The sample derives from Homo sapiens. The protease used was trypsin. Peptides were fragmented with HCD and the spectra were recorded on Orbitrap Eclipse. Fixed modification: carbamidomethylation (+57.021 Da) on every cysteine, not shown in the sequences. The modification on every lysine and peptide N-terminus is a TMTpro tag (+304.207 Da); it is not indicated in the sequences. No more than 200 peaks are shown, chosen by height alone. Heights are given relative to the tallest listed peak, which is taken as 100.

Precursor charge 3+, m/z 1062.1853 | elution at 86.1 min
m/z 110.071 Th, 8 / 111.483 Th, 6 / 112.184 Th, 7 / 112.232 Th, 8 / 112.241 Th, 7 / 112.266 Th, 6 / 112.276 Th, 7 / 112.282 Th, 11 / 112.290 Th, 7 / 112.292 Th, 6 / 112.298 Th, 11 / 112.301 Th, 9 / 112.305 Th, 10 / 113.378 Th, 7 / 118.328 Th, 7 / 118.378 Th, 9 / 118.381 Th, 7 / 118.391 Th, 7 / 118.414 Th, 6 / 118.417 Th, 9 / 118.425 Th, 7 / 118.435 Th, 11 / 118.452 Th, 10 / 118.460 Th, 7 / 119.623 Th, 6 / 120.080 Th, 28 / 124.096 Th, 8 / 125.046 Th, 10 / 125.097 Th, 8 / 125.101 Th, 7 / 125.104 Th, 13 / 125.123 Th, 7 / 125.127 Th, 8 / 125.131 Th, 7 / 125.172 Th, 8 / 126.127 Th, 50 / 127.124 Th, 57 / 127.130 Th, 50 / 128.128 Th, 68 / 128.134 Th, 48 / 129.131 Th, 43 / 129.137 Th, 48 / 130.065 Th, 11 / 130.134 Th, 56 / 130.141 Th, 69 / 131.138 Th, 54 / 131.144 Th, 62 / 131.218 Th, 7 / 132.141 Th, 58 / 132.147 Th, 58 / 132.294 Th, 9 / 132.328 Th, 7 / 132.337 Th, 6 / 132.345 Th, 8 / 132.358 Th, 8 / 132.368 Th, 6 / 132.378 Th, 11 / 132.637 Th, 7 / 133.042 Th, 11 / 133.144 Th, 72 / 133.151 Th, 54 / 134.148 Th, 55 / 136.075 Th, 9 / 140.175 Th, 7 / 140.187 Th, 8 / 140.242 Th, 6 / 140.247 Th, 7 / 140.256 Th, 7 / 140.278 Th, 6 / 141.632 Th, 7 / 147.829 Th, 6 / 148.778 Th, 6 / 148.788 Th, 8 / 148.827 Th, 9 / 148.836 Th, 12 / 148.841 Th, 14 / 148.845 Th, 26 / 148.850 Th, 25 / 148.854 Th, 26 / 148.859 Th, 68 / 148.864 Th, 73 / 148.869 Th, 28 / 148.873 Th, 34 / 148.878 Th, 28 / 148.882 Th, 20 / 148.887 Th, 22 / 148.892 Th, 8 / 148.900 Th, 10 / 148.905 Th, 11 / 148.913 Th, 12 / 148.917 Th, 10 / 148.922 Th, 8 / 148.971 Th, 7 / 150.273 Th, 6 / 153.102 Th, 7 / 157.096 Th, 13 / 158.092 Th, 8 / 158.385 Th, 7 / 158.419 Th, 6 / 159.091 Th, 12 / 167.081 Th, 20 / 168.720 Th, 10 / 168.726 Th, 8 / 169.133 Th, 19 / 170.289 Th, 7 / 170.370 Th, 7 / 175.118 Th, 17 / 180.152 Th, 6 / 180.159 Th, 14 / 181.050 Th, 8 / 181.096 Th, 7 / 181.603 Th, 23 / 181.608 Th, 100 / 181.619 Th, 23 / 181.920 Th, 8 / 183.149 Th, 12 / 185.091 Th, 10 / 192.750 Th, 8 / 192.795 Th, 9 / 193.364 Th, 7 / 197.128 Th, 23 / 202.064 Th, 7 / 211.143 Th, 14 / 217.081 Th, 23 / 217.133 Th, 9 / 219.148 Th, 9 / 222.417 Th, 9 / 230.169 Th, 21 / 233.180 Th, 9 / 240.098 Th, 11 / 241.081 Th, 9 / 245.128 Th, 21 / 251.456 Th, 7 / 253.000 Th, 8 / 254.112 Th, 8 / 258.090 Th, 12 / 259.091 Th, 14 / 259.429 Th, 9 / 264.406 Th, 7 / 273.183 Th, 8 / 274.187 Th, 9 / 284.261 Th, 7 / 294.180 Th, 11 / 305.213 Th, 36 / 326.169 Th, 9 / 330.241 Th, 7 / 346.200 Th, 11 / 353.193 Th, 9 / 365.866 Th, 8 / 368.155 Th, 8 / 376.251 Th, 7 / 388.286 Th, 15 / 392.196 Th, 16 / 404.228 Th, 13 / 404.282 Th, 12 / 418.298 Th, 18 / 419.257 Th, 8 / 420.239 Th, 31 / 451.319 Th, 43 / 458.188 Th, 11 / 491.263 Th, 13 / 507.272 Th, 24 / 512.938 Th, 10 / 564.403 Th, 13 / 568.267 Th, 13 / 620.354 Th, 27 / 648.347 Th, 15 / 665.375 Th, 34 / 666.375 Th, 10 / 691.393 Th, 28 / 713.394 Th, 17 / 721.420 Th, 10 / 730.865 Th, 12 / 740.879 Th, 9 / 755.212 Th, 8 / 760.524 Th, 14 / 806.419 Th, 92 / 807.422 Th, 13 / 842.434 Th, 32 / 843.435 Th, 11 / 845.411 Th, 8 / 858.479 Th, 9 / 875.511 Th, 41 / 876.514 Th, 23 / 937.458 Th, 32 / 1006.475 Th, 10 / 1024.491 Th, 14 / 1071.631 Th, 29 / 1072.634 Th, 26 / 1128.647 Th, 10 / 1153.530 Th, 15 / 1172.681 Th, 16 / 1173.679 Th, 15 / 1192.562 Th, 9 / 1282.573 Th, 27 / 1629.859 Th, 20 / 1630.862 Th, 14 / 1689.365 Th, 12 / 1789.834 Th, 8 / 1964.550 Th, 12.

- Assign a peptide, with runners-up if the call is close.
  DSLADMSEELCPSSADTPVPLPFFVR
Conf.: near certain, 99%
Lower-ranked matches: none close

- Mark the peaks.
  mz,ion
806.419,b5
133.144,reporter ion
130.141,reporter ion
128.128,reporter ion
131.144,reporter ion
132.141,reporter ion
132.147,reporter ion
127.124,reporter ion
130.134,reporter ion
134.148,reporter ion
133.151,reporter ion
131.138,reporter ion
127.130,reporter ion
126.127,reporter ion
128.134,reporter ion
129.137,reporter ion
129.131,reporter ion
875.511,y7
305.213,tag ion
665.375,y5
937.458,b6
420.239,b1
1071.631,y9
120.080,imm F
691.393,b4
620.354,b3
1282.573,b9
1072.634,y9 13C
507.272,b2
876.514,y7 13C
1629.859,y15
175.118,y1
1172.681,y10
392.196,int. PFF
1153.530,b8
648.347,y5-NH3
1173.679,y10 13C
1024.491,b7
1630.862,y15 13C
491.263,int. PFFV
404.228,y3-NH3
807.422,b5 13C
294.180,int. PVP
458.188,int. PSSAD
133.042,imm C(cam)
666.375,y5 13C
1006.475,b7-H2O
858.479,y7-NH3
274.187,y2
158.092,y1-NH3

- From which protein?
  E3 ubiquitin-protein ligase HECTD3 (HECTD3, Q5T447), residues 546 to 571.

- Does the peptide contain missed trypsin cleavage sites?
  There are none.